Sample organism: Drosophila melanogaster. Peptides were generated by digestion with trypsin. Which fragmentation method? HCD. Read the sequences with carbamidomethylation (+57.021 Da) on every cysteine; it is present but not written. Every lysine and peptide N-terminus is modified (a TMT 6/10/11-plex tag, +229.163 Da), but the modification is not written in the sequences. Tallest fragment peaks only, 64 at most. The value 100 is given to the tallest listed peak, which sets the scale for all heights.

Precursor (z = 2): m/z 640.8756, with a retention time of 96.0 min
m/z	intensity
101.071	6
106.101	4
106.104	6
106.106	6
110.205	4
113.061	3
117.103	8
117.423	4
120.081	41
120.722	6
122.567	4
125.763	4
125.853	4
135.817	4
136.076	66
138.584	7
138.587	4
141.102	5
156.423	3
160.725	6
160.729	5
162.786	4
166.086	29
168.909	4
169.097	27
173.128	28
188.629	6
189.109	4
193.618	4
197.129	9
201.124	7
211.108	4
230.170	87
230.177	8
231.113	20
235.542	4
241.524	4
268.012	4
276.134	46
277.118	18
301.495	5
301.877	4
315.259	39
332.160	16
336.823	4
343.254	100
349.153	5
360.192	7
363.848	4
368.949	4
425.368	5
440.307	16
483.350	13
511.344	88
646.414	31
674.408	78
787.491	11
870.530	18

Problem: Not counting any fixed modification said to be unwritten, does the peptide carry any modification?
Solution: Nope.

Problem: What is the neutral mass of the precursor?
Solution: Using (m/z − 1.00728) × 2, the mass is 1279.737 Da.

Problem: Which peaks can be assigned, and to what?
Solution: immonium Q at 101.071; immonium F at 120.081; immonium Y at 136.076; int PA-CO at 141.102; y1 at 166.086; int PA at 169.097; int TV-CO at 173.128; int TV at 201.124; intact tag at 230.170; y2-H2O at 276.134; y2-NH3 at 277.118; a1 at 315.259; int PAY at 332.160; b1 at 343.254; b2 at 440.307; a3 at 483.350; b3 at 511.344; a4 at 646.414; b4 at 674.408; b5 at 787.491; b6-H2O at 870.530

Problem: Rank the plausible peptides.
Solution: LPAYLTVQF
Conf.: almost certain, 98%

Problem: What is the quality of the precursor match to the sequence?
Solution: Compared with the calculated m/z (640.8762), the error amounts to -1.0 ppm.

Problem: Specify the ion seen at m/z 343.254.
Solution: m/z 343.254 is due to b1, that is, the first residue (L), charge 1+.